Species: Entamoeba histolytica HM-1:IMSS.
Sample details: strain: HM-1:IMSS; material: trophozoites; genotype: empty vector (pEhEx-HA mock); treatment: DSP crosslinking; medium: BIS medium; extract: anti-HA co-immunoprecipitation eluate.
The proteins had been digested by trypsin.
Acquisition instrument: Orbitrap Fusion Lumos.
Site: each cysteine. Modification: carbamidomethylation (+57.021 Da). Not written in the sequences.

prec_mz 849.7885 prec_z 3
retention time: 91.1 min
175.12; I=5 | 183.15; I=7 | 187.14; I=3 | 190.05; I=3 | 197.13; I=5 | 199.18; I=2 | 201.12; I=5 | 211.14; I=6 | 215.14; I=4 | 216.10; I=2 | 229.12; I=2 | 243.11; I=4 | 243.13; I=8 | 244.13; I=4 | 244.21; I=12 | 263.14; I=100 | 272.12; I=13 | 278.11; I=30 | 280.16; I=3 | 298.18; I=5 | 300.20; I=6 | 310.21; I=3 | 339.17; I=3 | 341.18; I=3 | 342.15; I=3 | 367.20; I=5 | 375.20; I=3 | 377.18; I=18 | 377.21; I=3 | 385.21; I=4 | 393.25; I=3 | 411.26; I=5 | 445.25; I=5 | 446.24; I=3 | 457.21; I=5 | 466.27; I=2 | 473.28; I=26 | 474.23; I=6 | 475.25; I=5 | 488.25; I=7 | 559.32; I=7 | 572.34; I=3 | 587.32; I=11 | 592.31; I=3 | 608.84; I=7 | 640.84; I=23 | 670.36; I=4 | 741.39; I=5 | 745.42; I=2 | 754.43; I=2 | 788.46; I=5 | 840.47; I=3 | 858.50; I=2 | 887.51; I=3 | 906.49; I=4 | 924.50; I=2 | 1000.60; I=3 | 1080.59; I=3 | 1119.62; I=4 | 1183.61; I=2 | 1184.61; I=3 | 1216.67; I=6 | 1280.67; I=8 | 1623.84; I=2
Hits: {"DGVLEPVTIIETPPM[Oxidation]VVAGFVGYK": "90%"}
PTMs: oxidation on M15
Elemental formula: C118H187N25O35S
Bond coverage: 11 of 23
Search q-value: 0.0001
Stretches of unproven order: G2-V3, E5-I9, I10-T12, P14-V16, G19-F20, G22-K24
What each peak is:
175.12; I=5 (?) | 183.15; I=7 (?) | 187.14; I=3 (?) | 190.05; I=3 (?) | 197.13; I=5 (?) | 199.18; I=2 (?) | 201.12; I=5 (?) | 211.14; I=6 (?) | 215.14; I=4 (?) | 216.10; I=2 (?) | 229.12; I=2 (?) | 243.11; I=4 (?) | 243.13; I=8 (?) | 244.13; I=4 (a3) | 244.21; I=12 (?) | 263.14; I=100 (?) | 272.12; I=13 (b3) | 278.11; I=30 (?) | 280.16; I=3 (?) | 298.18; I=5 (?) | 300.20; I=6 (?) | 310.21; I=3 (?) | 339.17; I=3 (?) | 341.18; I=3 (?) | 342.15; I=3 (?) | 367.20; I=5 (y3) | 375.20; I=3 (?) | 377.18; I=18 (?) | 377.21; I=3 (?) | 385.21; I=4 (b4) | 393.25; I=3 (?) | 411.26; I=5 (?) | 445.25; I=5 (?) | 446.24; I=3 (?) | 457.21; I=5 (?) | 466.27; I=2 (y4) | 473.28; I=26 (?) | 474.23; I=6 (?) | 475.25; I=5 (?) | 488.25; I=7 (?) | 559.32; I=7 (?) | 572.34; I=3 (?) | 587.32; I=11 (?) | 592.31; I=3 (y11^2+) | 608.84; I=7 (y12-CH4SO^2+) | 640.84; I=23 (y12^2+) | 670.36; I=4 (y6) | 741.39; I=5 (y7) | 745.42; I=2 (?) | 754.43; I=2 (?) | 788.46; I=5 (?) | 840.47; I=3 (y8) | 858.50; I=2 (?) | 887.51; I=3 (?) | 906.49; I=4 (b9-H2O) | 924.50; I=2 (b9) | 1000.60; I=3 (?) | 1080.59; I=3 (?) | 1119.62; I=4 (y11-CH4SO) | 1183.61; I=2 (y11) | 1184.61; I=3 (y11 M+1) | 1216.67; I=6 (y23^2+) | 1280.67; I=8 (y12) | 1623.84; I=2 (y15)